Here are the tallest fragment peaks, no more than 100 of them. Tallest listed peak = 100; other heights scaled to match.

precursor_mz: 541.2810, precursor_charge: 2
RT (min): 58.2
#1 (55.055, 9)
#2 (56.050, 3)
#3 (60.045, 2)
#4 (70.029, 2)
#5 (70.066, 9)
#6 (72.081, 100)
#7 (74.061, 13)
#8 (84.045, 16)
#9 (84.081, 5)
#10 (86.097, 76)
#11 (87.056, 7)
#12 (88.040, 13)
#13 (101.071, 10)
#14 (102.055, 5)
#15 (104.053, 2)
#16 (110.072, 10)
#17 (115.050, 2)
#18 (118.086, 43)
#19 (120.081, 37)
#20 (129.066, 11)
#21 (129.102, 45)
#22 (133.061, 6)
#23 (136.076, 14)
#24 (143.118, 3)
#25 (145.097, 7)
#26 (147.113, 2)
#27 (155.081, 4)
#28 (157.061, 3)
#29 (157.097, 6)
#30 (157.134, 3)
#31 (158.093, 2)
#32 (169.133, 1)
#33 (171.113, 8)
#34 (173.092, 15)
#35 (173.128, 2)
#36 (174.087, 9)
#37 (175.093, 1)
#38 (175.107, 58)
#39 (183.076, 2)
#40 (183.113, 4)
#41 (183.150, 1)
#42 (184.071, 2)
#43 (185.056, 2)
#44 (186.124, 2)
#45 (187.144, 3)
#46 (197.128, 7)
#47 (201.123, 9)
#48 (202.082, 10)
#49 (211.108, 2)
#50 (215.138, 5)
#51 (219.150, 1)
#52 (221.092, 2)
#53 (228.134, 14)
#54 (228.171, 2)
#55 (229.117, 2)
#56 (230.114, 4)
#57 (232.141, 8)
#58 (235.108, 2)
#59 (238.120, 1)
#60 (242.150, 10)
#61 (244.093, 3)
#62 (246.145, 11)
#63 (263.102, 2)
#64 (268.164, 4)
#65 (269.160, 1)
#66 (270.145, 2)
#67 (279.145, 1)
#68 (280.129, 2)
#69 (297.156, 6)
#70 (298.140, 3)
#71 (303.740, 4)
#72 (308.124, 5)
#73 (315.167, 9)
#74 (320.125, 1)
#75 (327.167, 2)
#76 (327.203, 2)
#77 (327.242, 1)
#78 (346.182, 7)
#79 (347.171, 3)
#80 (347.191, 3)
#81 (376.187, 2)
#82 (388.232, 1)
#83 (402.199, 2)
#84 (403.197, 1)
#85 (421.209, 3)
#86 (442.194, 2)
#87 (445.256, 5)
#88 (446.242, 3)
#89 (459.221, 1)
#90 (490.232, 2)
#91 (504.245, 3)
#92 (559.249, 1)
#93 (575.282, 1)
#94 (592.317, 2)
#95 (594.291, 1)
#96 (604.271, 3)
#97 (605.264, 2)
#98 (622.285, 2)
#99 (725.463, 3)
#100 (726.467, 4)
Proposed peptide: NSLSGYLTAGV - very strong
Mods: none | Elemental formula: C47H76N12O17 | Calculated mass: 1080.5451 Da | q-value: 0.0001 | Source protein: Foldase protein PrsA (prsA, A0ABM9MS24) | Taxon: Fructobacillus tropaeoli | Observed mass: 1080.547 Da
Peaks accounted for:
ion	m/z
y1	118.086
y2	175.107
y3	246.145
y4	347.191
b2	202.082
b3	315.167
b4	402.199
b5	459.221
b6	622.285
y2-18	157.097
y3-18	228.134
b2-18	184.071
b2-17	185.056
b3-18	297.156
b3-17	298.140
b5-17	442.194
b6-18	604.271
b6-17	605.264
a1	87.056
a2	174.087
a6	594.291
int(AG-28)	101.071
int(AG)	129.066
int(TA-28)	145.097
int(TA-18)	155.081
int(TA)	173.092
int(SL-28)	173.128
int(SL-18)	183.113
int(LT-28)	187.144
int(LT-18)	197.128
int(SL)	201.123
int(LT)	215.138
int(GY)	221.092
int(TAG)	230.114
int(SGY)	308.124
int(LSGY)	421.209
Imm-S	60.045
Imm-V	72.081
Imm-T	74.061
Imm-L/I	86.097
Imm-Y	136.076

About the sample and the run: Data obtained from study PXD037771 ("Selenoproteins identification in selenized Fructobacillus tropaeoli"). The sample analysed here came from Fructobacillus tropaeoli. Protease: trypsin. Recorded with HCD fragmentation (instrument: Q Exactive HF).